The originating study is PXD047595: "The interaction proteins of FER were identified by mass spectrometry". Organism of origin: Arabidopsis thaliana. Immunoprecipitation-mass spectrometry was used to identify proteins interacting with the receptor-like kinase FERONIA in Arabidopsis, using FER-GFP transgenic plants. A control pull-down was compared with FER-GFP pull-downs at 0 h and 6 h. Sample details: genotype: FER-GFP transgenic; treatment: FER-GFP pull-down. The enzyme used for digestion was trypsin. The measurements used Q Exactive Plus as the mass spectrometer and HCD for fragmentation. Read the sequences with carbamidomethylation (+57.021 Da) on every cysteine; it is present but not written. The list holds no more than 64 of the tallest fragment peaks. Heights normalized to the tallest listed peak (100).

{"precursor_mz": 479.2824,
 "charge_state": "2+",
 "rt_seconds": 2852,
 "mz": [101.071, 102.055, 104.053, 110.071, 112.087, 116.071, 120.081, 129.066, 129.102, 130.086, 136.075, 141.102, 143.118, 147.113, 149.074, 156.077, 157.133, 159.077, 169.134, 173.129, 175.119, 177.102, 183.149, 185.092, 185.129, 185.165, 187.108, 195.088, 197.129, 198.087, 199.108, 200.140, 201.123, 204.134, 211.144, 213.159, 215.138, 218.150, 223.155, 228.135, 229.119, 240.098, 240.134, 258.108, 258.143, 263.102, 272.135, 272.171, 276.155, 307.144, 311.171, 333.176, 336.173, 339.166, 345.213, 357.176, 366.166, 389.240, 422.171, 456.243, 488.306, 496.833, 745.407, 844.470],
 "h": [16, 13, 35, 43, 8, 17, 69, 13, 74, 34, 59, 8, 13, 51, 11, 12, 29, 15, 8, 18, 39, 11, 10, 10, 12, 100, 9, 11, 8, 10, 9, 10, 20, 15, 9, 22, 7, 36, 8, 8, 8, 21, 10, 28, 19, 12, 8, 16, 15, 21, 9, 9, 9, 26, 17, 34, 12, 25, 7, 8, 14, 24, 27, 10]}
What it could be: {"LVEQVIEK": 0.99}
Modified residues: none
Formula: C43H76N10O14
Precursor mass error: -4.2 ppm
Explained intensity: 37%
Bond coverage: 6 of 7
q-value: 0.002
Residues the ladder does not order: E3-Q4
Fragment annotation: 185.17 a2, 129.10 y1-H2O, 147.11 y1, 130.09 y1-NH3, 357.18 internal-VEQ, 745.41 y6, 339.17 internal-VEQ-H2O, 389.24 y3, 213.16 b2, 258.14 y2-H2O, 101.07 immonium Q, 276.16 y2, 488.31 y4, 102.06 immonium E, 844.47 y7, 456.24 internal-VEQV